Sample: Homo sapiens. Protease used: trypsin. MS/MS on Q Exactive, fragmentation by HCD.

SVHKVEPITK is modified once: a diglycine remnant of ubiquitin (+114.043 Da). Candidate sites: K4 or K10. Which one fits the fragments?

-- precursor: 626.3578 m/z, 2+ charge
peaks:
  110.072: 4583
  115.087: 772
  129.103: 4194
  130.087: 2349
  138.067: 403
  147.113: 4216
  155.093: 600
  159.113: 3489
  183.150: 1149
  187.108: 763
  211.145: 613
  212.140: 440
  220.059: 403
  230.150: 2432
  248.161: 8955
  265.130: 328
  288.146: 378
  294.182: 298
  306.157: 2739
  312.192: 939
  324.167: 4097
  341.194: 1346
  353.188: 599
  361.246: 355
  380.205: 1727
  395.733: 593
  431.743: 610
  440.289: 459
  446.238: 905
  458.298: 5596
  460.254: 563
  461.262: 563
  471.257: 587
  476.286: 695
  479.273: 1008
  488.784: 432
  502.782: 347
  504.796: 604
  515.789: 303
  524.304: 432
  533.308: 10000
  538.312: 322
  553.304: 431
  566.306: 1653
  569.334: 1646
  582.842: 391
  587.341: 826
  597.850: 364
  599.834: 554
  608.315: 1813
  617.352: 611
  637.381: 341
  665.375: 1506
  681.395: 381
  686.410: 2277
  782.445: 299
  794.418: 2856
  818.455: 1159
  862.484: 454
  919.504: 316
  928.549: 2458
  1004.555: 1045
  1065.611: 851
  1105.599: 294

The signal assigned to y1 at 147.113, y2 at 248.161 and y4 at 458.298 is compatible with K4 and not with K10. SVHK[GG]VEPITK, with K4 as the site.

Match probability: 99%
Fragment ions:
110.072	H immonium
129.103	y1-H2O
130.087	y1-NH3
147.113	y1
159.113	a2
183.150	int(PI-CO)
187.108	b2
211.145	int(PI)
230.150	y2-H2O
248.161	y2
294.182	int(PIT-H2O)
306.157	b3-H2O
312.192	int(PIT)
324.167	b3
361.246	y3
380.205	int(HK[GG])
440.289	y4-H2O
446.238	b7(2+)
458.298	y4
471.257	int(K[GG]VE)
479.273	int(VHK[GG])
502.782	b8(2+)
524.304	y8-H2O(2+)
533.308	y8(2+)
538.312	a4
553.304	b9(2+)
566.306	b4
569.334	y5-H2O
582.842	y9(2+)
587.341	y5
608.315	int(HK[GG]VE)
617.352	parent-H2O(2+)
637.381	a5
665.375	b5
686.410	y6
794.418	b6
928.549	y7
1004.555	b8
1065.611	y8
1105.599	b9